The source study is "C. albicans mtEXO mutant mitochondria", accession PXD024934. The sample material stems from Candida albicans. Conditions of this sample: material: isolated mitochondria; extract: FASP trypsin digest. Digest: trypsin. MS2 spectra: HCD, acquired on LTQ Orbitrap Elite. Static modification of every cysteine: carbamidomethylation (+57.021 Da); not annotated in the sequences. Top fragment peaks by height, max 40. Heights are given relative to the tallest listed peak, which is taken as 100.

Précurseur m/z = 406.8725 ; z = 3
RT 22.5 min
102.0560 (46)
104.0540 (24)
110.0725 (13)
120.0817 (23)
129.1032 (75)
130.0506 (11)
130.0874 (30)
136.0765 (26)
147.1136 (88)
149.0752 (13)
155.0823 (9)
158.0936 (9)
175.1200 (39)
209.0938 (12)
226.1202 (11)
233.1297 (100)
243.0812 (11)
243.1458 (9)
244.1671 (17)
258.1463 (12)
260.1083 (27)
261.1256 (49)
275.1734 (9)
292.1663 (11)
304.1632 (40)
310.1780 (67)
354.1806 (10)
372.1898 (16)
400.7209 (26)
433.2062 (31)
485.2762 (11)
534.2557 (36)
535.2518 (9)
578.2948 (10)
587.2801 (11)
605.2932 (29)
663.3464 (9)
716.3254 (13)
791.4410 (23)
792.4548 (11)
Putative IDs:
1. NKELEATEER (confidence 0.99)
Chemical formula: C49H83N15O21; Calculated mass: 1217.5888 Da; Precursor mass error: +5.6 ppm; Share of listed intensity explained: 30%; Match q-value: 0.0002; From protein: Coatomer subunit delta (RET2, A0A1D8PND9); Residues: 151-160; Protein's organism: Candida albicans; Observed mass: 1217.596 Da; Order not shown by the fragments: N1-K2
Interpreted peaks: {"y1": 175.12, "y2": 304.16, "y3": 433.21, "y4": 534.26, "y5": 605.29, "b2": 243.15, "b3": 372.19, "b4": 485.28, "y1-NH3": 158.09, "y5-H2O": 587.28, "y6-H2O": 716.33, "b2-NH3": 226.12, "b3-H2O": 354.18, "imm. E": 102.06}